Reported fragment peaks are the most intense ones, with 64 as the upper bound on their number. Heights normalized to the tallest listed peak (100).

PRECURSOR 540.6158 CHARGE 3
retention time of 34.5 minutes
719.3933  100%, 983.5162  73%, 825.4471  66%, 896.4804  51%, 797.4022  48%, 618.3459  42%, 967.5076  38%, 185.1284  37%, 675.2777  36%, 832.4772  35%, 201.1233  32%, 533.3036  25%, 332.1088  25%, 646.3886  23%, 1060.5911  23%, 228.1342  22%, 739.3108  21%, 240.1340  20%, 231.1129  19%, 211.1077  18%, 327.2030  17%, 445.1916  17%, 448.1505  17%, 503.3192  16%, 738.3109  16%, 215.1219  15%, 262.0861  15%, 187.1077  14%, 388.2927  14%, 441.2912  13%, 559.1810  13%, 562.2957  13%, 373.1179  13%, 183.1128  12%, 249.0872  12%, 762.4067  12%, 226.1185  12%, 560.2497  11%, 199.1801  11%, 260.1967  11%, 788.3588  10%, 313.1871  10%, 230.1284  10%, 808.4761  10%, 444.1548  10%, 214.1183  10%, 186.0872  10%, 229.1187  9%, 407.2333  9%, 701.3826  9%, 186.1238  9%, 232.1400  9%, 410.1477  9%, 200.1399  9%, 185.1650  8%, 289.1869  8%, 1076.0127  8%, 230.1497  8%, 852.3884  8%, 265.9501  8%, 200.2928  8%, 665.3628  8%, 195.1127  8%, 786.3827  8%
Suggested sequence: VQM[Oxidation]NADLLTDDLKK [almost certain]
Modifications: oxidation on M3
Elemental formula: C68H118N18O25S
Calculated mass: 1618.8236 Da
Explained intensity: 33%
Cleavages seen: 8 of 13
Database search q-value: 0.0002
Neutral mass: 1618.826 Da
Residues the ladder does not order: V1-Q2, M3-A5, L12-K14
Annotated peaks:
a2: 200.14
b2-NH3: 211.11
b2: 228.13
internal TDD: 332.11
y3: 388.29
internal LTDD: 445.19
internal M[Oxidation]NAD: 448.15
y4: 503.32
b5: 560.25
y5: 618.35
b6: 675.28
y6-H2O: 701.38
y6: 719.39
b7: 788.36
y7: 832.48
y9: 1060.59

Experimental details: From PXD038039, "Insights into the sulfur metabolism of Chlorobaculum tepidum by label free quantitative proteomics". Sample origin: Chlorobaculum tepidum TLS. Experimental condition: material: extracellular sulfur globules; time: 20 hours post incubation. The peptides come from proteins digested with trypsin. MS2 fragmentation method: HCD.